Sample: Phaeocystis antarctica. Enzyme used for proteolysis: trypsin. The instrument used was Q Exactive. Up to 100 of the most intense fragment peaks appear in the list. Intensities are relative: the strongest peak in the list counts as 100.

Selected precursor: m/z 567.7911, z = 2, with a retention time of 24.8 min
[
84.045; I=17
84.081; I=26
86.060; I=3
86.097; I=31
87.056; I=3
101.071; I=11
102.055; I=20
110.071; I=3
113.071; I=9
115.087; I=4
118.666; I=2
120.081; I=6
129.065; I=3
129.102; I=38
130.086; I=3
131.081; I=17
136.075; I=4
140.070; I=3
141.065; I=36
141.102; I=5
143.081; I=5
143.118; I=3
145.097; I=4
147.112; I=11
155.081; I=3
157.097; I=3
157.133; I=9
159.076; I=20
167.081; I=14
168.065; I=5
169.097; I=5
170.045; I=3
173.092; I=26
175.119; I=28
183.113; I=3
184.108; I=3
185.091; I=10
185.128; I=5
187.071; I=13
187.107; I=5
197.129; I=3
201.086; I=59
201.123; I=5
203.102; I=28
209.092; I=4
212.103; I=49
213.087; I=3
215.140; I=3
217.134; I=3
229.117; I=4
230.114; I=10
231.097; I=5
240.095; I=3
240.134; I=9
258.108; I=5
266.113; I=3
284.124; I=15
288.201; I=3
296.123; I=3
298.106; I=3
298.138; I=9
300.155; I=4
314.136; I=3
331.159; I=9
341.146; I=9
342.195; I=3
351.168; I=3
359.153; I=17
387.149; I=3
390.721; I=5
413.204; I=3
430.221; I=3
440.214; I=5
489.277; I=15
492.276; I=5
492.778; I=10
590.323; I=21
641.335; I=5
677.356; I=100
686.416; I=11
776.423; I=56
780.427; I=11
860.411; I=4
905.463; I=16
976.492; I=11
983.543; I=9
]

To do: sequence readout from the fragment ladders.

For the precursor at m/z 567.7911 in charge state 2+, the neutral mass is 1133.568 Da.

From the C-terminus, the y series, with water plus one proton (19.018) as its origin:
y1 175.119: +156.101 = R
y2 288.201: +113.082 = L/I
y4 489.277: +201.076 = a gap that fits N + S (order open)
y5 590.323: +101.046 = T
y6 677.356: +87.033 = S
y7 776.423: +99.067 = V
y8 905.463: +129.040 = E
y9 976.492: +71.029 = A
Taking the last y ion from MH+ leaves 158.08 = a gap that fits A + S, or G + T (order open)

Reading from the N-terminal end, the b series starts at a proton (1.007):
b2 159.076: +158.069 = a gap that fits A + S, or G + T (order open)
b3 230.114: +71.038 = A
b4 359.153: +129.039 = E

Combined: (158.069 Da)AEVST(201.076 Da)LR. These steps give only the mass of each gap. Read L as L or I.

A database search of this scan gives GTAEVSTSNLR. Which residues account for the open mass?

GT weighs 158.069, for the gap of 158.069.
SN weighs 201.075, for the gap of 201.076.
The whole peptide comes to 1133.568 Da, against 1133.568 measured.

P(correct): 0.99
Identified fragments: 84.045 (E-H2O immonium) | 86.097 (L/I immonium) | 87.056 (N immonium) | 102.055 (E immonium) | 131.081 (a2) | 141.065 (b2-H2O) | 145.097 (int(TA-CO)) | 155.081 (int(TA-H2O)) | 159.076 (b2) | 169.097 (int(VS-H2O)) | 173.092 (int(TA)) | 175.119 (y1) | 187.107 (int(VS)) | 201.086 (int(AE)) | 201.123 (int(EV-CO)) | 212.103 (b3-H2O) | 229.117 (int(EV)) | 230.114 (b3) | 288.201 (y2) | 300.155 (int(AEV)) | 331.159 (a4) | 341.146 (b4-H2O) | 359.153 (b4) | 440.214 (b5-H2O) | 489.277 (y4) | 590.323 (y5) | 677.356 (y6) | 776.423 (y7) | 905.463 (y8) | 976.492 (y9)